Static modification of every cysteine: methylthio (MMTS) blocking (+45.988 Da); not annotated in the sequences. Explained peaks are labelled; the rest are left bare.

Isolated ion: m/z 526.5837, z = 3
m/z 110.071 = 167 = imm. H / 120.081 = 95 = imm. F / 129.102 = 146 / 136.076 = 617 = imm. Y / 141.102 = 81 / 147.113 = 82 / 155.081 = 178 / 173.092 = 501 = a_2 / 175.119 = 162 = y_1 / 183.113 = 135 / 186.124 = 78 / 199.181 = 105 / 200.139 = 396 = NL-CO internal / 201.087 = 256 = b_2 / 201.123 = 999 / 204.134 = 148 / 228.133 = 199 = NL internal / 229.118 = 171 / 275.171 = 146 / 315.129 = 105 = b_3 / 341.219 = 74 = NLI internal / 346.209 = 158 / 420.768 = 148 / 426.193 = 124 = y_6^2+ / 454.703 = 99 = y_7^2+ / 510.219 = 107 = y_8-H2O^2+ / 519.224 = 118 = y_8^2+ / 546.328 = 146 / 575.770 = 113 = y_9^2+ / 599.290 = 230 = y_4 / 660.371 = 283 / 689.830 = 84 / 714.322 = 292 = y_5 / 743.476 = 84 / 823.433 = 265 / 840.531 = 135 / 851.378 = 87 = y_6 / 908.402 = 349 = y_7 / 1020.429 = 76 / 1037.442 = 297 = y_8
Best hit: AENLIEGHDYNFR - confident, 99%
Mods: none
Error: +1.4 ppm
Share of listed intensity explained: 55%
Bonds covered: 9 of 12
Precursor neutral mass: 1576.729 Da

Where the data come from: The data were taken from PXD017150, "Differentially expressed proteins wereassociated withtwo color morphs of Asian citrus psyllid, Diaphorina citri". Sample organism: Diaphorina citri. Peptides were produced with trypsin as the protease. Recorded on Q Exactive.